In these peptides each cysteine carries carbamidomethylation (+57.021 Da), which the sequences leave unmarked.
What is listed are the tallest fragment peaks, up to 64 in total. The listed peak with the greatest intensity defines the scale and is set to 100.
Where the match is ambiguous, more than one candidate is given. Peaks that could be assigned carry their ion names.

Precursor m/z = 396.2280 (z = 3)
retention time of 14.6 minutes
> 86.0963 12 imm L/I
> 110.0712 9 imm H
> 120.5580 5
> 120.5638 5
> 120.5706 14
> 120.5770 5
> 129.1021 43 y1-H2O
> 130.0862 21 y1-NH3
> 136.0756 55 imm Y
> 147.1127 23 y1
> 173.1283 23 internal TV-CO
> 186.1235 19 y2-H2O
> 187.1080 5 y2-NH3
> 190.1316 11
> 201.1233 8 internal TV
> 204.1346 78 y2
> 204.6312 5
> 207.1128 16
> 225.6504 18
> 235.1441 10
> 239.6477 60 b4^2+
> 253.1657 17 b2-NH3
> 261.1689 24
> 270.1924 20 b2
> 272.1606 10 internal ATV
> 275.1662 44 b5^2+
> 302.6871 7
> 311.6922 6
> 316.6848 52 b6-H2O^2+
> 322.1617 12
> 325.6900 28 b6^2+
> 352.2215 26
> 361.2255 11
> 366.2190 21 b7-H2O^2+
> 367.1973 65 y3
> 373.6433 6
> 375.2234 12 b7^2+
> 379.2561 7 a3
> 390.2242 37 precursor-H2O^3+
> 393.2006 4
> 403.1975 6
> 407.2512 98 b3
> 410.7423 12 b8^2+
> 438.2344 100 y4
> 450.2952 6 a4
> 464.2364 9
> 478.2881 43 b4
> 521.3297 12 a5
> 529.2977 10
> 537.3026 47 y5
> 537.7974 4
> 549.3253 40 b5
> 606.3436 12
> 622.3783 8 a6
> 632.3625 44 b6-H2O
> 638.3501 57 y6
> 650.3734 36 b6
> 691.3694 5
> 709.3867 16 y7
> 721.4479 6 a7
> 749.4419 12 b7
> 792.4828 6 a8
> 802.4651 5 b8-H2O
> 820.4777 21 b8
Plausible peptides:
1) IRHAATVAYGK (0.99)
Modifications: none; Molecular formula: C53H87N17O14; Precursor error: +0.3 ppm; Bond coverage: 9 of 10; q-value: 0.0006; Residues whose order the peaks leave open: I1-R2

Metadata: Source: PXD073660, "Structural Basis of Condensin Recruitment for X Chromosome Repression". The specimen is from Caenorhabditis elegans. Sample details: treatment: BS3 cross-linking; dose: 0.5 mM BS3; extract: in-gel trypsin digest of cross-linked bands. Peptides were produced with trypsin as the protease. Data acquired on Orbitrap Ascend.